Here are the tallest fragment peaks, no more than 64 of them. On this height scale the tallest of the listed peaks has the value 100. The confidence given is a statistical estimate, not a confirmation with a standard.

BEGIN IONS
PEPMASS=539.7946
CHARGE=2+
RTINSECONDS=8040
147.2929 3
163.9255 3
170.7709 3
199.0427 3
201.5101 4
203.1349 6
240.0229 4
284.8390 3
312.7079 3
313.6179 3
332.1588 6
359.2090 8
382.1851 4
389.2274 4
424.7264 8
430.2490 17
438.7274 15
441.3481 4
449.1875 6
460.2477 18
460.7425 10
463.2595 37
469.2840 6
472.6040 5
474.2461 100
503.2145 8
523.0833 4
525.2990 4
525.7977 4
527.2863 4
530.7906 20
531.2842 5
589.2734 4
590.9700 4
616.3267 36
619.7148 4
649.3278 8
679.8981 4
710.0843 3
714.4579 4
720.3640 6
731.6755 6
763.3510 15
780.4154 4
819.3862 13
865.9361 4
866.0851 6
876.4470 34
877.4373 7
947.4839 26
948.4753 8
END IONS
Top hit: KMVAWM[Oxidation]IAL (0.98)
PTMs: oxidation on M6
Molecular formula: C50H83N11O11S2
Calculated monoisotopic mass: 1077.5715 Da
Intensity explained: 57%
Bond coverage: 6 of 8
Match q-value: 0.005
From protein: NADPH oxidase 2 (CYBB, P04839)
Position in protein: 102-110
Taxon: Homo sapiens
Residues whose order the peaks leave open: K1-V3
Labelled peaks:
| m/z | ion |
|---|---|
| 463.2595 | y4+ |
| 359.2090 | b3+ |
| 430.2490 | b4+ |
| 616.3267 | b5+ |
| 382.1851 | b6++ |
| 876.4470 | b7+ |
| 438.7274 | b7++ |
| 947.4839 | b8+ |
| 474.2461 | b8++ |
| 530.7906 | precursor-H2O++ |
| 531.2842 | precursor-NH3++ |

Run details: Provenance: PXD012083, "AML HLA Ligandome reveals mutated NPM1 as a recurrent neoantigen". Organism of origin: Homo sapiens. Conditions of this sample: material: peripheral blood mononuclear cells; clinical group: acute myeloid leukemia; extract: HLA-bound peptides (immunoprecipitation). Protease: none. Spectra were acquired by CID fragmentation.